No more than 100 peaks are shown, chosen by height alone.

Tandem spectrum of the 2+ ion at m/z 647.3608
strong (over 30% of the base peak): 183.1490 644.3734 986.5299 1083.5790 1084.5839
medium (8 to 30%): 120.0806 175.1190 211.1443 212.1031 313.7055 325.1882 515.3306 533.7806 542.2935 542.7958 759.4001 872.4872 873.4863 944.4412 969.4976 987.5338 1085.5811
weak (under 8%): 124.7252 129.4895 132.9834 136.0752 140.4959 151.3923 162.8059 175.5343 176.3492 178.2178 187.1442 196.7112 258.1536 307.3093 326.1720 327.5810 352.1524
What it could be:
* PIPNLDELLNR, probability 0.99
Mods: none; Elemental formula: C57H96N16O18; Error: -1.4 ppm; Backbone bonds with an ion: 7 of 10; Source protein: Fructose-bisphosphate aldolase class 1 (fda, A5FLD7); Protein's organism: Flavobacterium johnsoniae; Stretches of unproven order: P1-I2, L8-N10
What each peak is: y9 1083.5790, a2 183.1490, y9 isotope 1084.5839, y8 986.5299, y5 644.3734, y7 872.4872, internal PN 212.1031, y9++ isotope 542.7958, y9++ 542.2935, y6 759.4001, y4 515.3306, y8 isotope 987.5338, y1 175.1190, internal IPN 325.1882, b2 211.1443, y7 isotope 873.4863, y9 2nd isotope 1085.5811, y8-NH3 969.4976, y9-NH3++ 533.7806

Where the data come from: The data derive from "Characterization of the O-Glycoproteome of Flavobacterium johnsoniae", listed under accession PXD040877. The biological source of the sample is Flavobacterium johnsoniae UW101. Recorded for this sample: strain: UW101; extract: SDS-PAGE gel bands, trypsin digest. The proteins underwent trypsin digestion. Instrument = Orbitrap Fusion Lumos.